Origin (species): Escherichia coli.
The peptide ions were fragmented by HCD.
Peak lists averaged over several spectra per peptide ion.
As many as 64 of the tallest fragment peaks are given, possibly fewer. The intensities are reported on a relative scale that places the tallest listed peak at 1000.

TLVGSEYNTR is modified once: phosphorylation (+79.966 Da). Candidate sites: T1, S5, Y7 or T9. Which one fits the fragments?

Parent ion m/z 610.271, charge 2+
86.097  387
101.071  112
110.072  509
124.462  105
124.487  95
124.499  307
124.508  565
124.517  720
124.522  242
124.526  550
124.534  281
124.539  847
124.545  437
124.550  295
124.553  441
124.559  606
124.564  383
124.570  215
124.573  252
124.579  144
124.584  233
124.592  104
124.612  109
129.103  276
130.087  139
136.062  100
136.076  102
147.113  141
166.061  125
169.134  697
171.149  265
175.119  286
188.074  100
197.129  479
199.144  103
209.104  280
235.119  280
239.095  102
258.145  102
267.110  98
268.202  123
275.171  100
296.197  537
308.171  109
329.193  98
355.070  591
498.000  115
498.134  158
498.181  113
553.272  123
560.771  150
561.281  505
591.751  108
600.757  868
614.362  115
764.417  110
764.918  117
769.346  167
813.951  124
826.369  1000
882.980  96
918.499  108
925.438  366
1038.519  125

It sits on T1: T[+79.9663]LVGSEYNTR. Take y6 at 769.346, y7 at 826.369 and y8 at 925.438: this evidence fits T1 and not S5. The signal assigned to y6 at 769.346, y7 at 826.369 and y8 at 925.438 is compatible with T1 and not with Y7. The site that agrees with y6 at 769.346, y7 at 826.369 and y8 at 925.438 is T1 and not T9.

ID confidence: very high, 99%
Assignments: 86.097 (Imm-L/I); 136.076 (Imm-Y); 175.119 (y1); 197.129 (b2-H3PO4); 267.110 (a2); 296.197 (b3-H3PO4); 553.272 (y4); 561.281 (parent-H3PO4 2+); 769.346 (y6); 826.369 (y7); 925.438 (y8); 1038.519 (y9)